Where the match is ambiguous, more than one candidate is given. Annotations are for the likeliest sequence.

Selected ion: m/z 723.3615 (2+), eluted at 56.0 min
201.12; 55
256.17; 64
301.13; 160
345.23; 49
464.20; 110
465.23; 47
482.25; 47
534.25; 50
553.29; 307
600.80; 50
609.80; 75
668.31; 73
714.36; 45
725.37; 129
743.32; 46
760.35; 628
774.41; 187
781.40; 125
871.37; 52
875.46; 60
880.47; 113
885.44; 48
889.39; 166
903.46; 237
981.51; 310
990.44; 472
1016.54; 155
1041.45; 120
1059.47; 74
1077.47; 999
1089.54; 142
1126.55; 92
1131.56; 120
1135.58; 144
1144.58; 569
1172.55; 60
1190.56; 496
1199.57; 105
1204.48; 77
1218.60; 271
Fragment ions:
1077.47	y9
760.35	y6
1190.56	y10
990.44	y8
889.39	y7
1059.47	y9-H2O
256.17	b3
1172.55	y10-H2O
201.12	internal LS
871.37	y7-H2O
534.25	y4
743.32	y6-NH3
714.36	p-H2O^2
Proposed peptides:
#1 AAILSTEPEEETR [99%]
Modifications: none
Elemental formula: C60H100N16O25
Error: +2.7 ppm
Bond coverage: 6 of 12
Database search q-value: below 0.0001
Order not fixed by the main ion series: A1-I3, P8-E9, E10-R13

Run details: Organisms in this study: Homo sapiens and Toxoplasma gondii RH. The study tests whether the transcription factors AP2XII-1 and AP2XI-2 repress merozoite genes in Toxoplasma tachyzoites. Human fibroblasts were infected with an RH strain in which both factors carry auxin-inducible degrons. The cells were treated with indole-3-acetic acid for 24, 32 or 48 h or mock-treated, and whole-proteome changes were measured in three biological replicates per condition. The sample: strain: RH AP2XII-1 mAID / AP2XI-2 mAID; material: infected human foreskin fibroblast cells; genotype: AP2XII-1 and AP2XI-2 conditional double knockdown (auxin-inducible degron); treatment: indole-3-acetic acid (AP2 depletion); time: 48 h; medium: DMEM with 10% fetal bovine serum. Protein cleavage by trypsin. Run on Q Exactive HF.